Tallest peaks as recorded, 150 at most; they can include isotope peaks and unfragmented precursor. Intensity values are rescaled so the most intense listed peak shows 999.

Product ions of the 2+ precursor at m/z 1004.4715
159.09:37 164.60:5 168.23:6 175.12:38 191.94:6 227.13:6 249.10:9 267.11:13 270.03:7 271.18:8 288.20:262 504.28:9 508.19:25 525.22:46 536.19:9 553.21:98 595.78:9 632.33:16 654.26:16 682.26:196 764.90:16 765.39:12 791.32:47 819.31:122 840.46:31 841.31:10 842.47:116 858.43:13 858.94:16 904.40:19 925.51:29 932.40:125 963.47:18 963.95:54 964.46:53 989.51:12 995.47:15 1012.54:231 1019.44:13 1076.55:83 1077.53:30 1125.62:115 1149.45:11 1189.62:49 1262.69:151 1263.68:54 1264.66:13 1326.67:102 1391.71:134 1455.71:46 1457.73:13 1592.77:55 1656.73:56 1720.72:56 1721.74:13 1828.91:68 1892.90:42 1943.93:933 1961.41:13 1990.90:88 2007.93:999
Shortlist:
1. DNWHEHISM[Oxidation]PLQTDLR, 99%
Formula: C86H130N26O28S
Monoisotopic mass: 2006.9269 Da
Matched intensity: 67%
Backbone bonds with an ion: 12 of 15
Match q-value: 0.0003
Species: Homo sapiens
Stretches of unproven order: N2-W3, P10-L11, T13-D14
Peak labels: [(159.09, "immonium W"), (175.12, "y1"), (271.18, "y2-NH3"), (288.20, "y2"), (504.28, "y4"), (525.22, "a4"), (536.19, "b4-NH3"), (553.21, "b4"), (632.33, "y5"), (654.26, "a5"), (682.26, "b5"), (791.32, "a6"), (819.31, "b6"), (842.47, "y7"), (904.40, "a7"), (925.51, "y8-CH4SO"), (932.40, "b7"), (989.51, "y8"), (995.47, "parent-H2O++"), (1012.54, "y9-CH4SO"), (1019.44, "b8"), (1076.55, "y9"), (1125.62, "y10-CH4SO"), (1149.45, "b9-NH3"), (1189.62, "y10"), (1262.69, "y11-CH4SO"), (1326.67, "y11"), (1455.71, "y12"), (1592.77, "y13"), (1656.73, "b14-CH4SO"), (1720.72, "b14"), (1828.91, "y15-CH4SO"), (1892.90, "y15"), (2007.93, "parent")]

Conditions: Organism of origin: Homo sapiens. Experimental condition: strain: LS174T; material: colon epithelial cell line. enzyme=trypsin. Source instrument: Q Exactive. Multiply charged fragments may be listed at their singly charged m/z, since the data were charge-deconvoluted.